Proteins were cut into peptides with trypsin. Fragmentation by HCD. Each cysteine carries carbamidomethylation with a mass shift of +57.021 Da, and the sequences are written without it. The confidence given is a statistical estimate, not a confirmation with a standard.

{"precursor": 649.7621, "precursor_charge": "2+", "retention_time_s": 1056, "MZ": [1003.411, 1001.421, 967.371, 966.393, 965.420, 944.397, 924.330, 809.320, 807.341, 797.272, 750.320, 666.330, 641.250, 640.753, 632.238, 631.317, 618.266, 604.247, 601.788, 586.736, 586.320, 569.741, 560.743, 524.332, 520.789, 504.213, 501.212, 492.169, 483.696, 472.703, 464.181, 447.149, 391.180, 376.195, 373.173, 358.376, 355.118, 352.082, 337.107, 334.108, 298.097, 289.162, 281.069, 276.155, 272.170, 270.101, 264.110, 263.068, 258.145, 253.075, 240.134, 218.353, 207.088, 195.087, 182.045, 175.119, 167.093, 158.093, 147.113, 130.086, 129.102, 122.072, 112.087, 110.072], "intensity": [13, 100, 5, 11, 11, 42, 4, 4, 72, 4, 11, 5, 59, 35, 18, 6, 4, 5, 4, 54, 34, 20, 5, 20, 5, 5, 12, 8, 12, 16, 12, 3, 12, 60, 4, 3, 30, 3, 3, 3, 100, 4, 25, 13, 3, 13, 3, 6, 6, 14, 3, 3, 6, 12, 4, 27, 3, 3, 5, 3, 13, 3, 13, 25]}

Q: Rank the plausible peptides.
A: CHGHGVCDSNR [firm]

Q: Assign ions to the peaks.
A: 110.072 [imm H]; 112.087 [imm R-NH3]; 158.093 [y1-NH3]; 167.093 [int. HG-CO]; 175.119 [y1]; 195.087 [int. HG]; 270.101 [a2]; 289.162 [y2]; 298.097 [b2]; 337.107 [b3-H2O]; 355.118 [b3]; 376.195 [y3]; 472.703 [y8++]; 501.212 [y9++]; 560.743 [y10-H2O++]; 569.741 [y10++]; 640.753 [prec-H2O++]; 641.250 [prec-NH3++]; 750.320 [y6]; 807.341 [y7]; 944.397 [y8]; 1001.421 [y9]